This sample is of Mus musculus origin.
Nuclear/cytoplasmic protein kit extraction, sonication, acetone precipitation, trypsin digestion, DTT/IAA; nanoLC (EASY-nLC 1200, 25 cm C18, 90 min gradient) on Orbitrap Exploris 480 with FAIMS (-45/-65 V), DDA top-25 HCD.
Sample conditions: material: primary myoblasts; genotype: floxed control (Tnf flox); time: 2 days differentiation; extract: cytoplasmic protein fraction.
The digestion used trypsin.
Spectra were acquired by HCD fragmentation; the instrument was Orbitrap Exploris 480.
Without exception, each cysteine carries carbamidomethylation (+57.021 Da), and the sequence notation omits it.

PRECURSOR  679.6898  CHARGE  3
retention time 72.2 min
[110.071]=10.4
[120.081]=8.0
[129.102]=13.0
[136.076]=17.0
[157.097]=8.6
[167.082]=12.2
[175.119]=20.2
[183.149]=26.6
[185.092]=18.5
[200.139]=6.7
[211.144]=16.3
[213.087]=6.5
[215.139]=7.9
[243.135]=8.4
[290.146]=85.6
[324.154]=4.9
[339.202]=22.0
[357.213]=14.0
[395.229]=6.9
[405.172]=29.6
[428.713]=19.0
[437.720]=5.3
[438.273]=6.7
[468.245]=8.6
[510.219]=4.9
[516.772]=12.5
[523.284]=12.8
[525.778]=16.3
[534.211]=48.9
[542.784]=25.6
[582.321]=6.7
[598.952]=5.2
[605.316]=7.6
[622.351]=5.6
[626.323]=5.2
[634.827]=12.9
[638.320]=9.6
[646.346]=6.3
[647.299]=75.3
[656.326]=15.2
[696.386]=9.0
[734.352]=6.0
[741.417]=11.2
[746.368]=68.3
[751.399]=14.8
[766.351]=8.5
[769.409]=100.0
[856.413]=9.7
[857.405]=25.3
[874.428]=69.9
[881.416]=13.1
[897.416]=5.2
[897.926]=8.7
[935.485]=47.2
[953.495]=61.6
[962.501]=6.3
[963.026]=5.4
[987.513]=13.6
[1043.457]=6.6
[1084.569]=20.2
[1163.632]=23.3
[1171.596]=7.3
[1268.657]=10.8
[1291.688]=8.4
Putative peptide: KLDPDSIPSPIQVIEN[Deamidated]DR
Estimated probability: 99%
Elemental formula: C88H145N23O32; Cleavages seen: 13 of 17; Protein match: SEC24 homolog D, COPII coat complex component (Sec24d, Q6NXL1); Position in protein: 258-275; Neutral mass: 2036.048 Da
Peak identities: 157.097 is int(PS-28), 167.082 is int(PS-18), 175.119 is y1, 183.149 is int(IP-28), 185.092 is int(PS), 211.144 is int(IP), 213.087 is int(DP), 215.139 is int(IE-28), 243.135 is int(IE), 290.146 is y2, 324.154 is y5^2, 339.202 is b3-18, 357.213 is b3, 395.229 is int(IPSP), 405.172 is y3, 428.713 is y7-18^2, 437.720 is y7^2, 438.273 is int(PIQV), 468.245 is b9-18^2, 516.772 is b10-18^2, 523.284 is int(PSPIQ), 525.778 is b10^2, 534.211 is y4, 542.784 is y9^2, 582.321 is b11^2, 626.323 is y11-17^2, 634.827 is y11^2, 638.320 is b6-18, 646.346 is b12^2, 647.299 is y5, 656.326 is b6, 741.417 is a7, 746.368 is y6, 751.399 is b7-18, 769.409 is b7, 856.413 is y7-18, 857.405 is y7-17, 874.428 is y7, 935.485 is b9-18, 953.495 is b9, 987.513 is y8, 1084.569 is y9, 1163.632 is b11, 1171.596 is y10, 1268.657 is y11, 1291.688 is b12